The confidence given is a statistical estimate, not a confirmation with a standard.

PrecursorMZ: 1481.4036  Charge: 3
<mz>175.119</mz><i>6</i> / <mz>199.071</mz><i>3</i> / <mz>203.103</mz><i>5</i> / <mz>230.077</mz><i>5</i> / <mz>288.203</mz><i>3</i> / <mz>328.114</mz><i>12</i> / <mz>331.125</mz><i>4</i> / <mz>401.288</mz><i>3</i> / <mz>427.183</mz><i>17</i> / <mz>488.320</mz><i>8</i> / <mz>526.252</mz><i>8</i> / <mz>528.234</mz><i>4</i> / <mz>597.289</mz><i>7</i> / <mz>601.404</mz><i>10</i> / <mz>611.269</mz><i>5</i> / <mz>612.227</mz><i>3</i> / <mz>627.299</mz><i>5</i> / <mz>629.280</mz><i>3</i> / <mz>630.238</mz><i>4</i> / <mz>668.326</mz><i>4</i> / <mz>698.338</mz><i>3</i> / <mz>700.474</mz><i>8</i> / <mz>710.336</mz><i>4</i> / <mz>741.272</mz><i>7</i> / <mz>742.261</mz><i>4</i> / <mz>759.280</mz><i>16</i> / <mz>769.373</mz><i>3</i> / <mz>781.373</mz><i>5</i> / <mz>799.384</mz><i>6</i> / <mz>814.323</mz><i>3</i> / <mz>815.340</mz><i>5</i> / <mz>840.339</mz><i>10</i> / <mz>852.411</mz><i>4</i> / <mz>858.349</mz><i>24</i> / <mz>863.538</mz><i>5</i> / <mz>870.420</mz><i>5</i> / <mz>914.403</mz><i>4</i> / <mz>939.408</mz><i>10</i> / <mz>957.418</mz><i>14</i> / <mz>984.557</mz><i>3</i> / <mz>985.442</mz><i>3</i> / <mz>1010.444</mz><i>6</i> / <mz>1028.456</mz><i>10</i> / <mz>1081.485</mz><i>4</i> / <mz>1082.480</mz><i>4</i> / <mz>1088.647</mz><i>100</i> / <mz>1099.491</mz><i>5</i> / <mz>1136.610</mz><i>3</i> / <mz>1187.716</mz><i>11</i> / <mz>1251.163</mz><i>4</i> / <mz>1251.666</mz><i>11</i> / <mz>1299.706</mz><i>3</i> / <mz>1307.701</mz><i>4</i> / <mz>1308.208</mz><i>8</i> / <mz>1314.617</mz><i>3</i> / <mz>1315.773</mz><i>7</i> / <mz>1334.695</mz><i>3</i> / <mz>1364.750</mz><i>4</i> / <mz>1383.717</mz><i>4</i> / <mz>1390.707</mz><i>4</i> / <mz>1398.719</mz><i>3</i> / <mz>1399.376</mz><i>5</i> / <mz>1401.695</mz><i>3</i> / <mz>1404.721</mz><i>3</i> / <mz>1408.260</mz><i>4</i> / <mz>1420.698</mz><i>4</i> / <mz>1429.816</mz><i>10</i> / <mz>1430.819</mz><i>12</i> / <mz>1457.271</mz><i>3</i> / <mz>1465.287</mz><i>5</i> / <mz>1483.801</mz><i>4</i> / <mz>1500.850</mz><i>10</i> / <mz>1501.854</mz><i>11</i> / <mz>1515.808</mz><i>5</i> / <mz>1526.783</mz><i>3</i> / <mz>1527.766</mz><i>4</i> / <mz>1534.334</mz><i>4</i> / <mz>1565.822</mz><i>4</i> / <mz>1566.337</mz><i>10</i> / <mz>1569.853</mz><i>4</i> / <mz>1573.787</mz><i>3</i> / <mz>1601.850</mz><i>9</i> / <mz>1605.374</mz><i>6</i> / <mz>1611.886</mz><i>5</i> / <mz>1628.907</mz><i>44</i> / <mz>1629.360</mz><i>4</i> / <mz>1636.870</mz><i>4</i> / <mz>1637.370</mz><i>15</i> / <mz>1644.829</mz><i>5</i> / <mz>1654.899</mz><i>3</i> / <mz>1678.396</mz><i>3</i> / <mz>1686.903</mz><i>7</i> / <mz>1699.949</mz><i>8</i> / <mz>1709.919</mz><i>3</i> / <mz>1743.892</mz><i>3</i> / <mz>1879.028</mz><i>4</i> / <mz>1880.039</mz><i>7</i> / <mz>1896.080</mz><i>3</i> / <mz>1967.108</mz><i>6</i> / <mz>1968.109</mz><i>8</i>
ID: not identified

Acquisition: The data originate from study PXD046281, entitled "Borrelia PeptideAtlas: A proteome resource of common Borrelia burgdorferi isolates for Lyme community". The biological material was derived from Borreliella burgdorferi. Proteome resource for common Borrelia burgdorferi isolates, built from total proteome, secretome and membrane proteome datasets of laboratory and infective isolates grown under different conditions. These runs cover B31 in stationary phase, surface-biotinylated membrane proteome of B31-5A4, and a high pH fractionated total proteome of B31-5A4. Sample conditions: run type: fraction series; strain: B31-5A4; extract: total proteome, high pH reversed-phase fractionation; fraction: fraction 4.